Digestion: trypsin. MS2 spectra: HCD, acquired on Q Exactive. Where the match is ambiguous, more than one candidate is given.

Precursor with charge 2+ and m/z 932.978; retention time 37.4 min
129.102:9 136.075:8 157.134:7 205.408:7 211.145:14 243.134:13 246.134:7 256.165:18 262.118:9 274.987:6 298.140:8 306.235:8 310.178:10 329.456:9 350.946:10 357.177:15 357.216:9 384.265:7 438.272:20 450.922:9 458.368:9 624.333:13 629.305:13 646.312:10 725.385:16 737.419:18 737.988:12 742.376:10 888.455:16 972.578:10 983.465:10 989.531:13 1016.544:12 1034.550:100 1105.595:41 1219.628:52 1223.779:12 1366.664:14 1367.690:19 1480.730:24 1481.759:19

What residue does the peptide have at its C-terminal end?
Lysine (K).

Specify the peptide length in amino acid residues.
It contains 17 residues.

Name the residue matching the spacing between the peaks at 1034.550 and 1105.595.
That is a gap of 71.045, so it matches alanine (A) (residue mass 71.037).

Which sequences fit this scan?
AALENFNAPAELADKYK (0.99)

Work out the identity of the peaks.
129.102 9 y1-H2O+
136.075 8 immonium Y
157.134 7 unassigned
205.408 7 unassigned
211.145 14 unassigned
243.134 13 int. LE
246.134 7 unassigned
256.165 18 b3+
262.118 9 int. NF
274.987 6 unassigned
298.140 8 int. PAE
306.235 8 unassigned
310.178 10 y2+
329.456 9 unassigned
350.946 10 unassigned
357.177 15 int. LEN
357.216 9 unassigned
384.265 7 unassigned
438.272 20 y3+
450.922 9 unassigned
458.368 9 unassigned
624.333 13 y5+
629.305 13 unassigned
646.312 10 b6+
725.385 16 unassigned
737.419 18 y6+
737.988 12 unassigned
742.376 10 unassigned
888.455 16 y16-H2O++
972.578 10 unassigned
983.465 10 unassigned
989.531 13 unassigned
1016.544 12 y9-H2O+
1034.550 100 y9+
1105.595 41 y10+
1219.628 52 y11+
1223.779 12 unassigned
1366.664 14 unassigned
1367.690 19 unassigned
1480.730 24 y13+
1481.759 19 unassigned

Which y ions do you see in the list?
y2, y3, y5, y6, y9, y10, y11 and y13.

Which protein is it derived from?
Pyruvate:ferredoxin oxidoreductase (nifJ, E6MEU9, Pseudoramibacter alactolyticus), residues 937 to 953.

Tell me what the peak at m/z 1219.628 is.
The ion y11+ gives the peak at m/z 1219.628; it corresponds to the last 11 residues (NAPAELADKYK), charge 1+.